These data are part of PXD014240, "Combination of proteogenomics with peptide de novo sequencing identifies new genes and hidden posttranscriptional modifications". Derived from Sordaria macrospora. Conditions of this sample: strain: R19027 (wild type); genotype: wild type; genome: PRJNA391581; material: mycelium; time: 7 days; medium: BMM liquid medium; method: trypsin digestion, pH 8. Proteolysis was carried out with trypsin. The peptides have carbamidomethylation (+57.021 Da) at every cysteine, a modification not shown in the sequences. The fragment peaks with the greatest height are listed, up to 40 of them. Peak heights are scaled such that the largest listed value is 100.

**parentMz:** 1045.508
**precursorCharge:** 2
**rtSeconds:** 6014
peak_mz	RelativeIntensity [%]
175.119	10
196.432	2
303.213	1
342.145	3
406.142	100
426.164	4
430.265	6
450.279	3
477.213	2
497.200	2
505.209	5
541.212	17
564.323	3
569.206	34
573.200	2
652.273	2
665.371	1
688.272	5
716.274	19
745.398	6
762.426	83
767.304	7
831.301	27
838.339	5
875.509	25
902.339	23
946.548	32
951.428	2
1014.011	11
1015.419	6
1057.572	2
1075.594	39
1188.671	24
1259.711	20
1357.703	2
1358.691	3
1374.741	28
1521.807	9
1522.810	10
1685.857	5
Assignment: (pyro)-QFM(ox)YFDALEALPTNFKR (prob. 0.99)
PTMs: cyclisation to pyroglutamate on the N-terminus and oxidation on M3
Chemical formula: C98H140N22O27S
Theoretical neutral mass: 2088.9979 Da
Precursor neutral mass: 2089.001 Da
Assigned peaks: y1 at 175.119, y2 at 303.213, b3-CH4SO at 342.145, b3 at 406.142, internal YFD at 426.164, y3 at 450.279, internal YFDA at 497.200, b4-CH4SO at 505.209, a4 at 541.212, y4 at 564.323, b4 at 569.206, internal M(ox)YFD at 573.200, b5-CH4SO at 652.273, y5 at 665.371, b5 at 716.274, y6-NH3 at 745.398, y6 at 762.426, b6-CH4SO at 767.304, b6 at 831.301, b7-CH4SO at 838.339, y7 at 875.509, b7 at 902.339, y8 at 946.548, b8-CH4SO at 951.428, b8 at 1015.419, y9-H2O at 1057.572, y9 at 1075.594, y10 at 1188.671, y11 at 1259.711, y12-NH3 at 1357.703, y12 at 1374.741, y13 at 1521.807, y13 isotope at 1522.810